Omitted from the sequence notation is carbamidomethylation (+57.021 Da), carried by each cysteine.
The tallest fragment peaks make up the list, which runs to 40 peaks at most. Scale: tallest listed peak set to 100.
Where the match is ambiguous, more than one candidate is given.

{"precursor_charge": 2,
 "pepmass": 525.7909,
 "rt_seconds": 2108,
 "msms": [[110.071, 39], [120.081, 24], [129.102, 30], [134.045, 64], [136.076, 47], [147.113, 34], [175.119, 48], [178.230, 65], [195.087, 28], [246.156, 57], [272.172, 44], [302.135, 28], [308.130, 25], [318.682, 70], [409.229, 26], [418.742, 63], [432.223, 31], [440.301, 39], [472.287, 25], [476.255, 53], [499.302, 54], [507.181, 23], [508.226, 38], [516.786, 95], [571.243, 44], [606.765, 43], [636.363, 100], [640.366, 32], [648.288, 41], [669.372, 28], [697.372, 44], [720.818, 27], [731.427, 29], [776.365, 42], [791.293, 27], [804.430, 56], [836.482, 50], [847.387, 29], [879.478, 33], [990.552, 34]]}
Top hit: VDSIHNLPR
Confidence in the match: 99%
Monoisotopic mass: 1049.5618 Da; Precursor mass error: +5.2 ppm; Bond coverage: 7 of 8; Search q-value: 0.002
Ion assignments: 110.071 (immonium H) | 175.119 (y1) | 272.172 (y2) | 302.135 (b3) | 318.682 (y5²⁺) | 418.742 (y7²⁺) | 476.255 (y8²⁺) | 499.302 (y4) | 516.786 (prec-H2O²⁺) | 636.363 (y5) | 836.482 (y7)

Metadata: Digestion: trypsin. Fragment spectra were generated by HCD and measured on Orbitrap Fusion Lumos.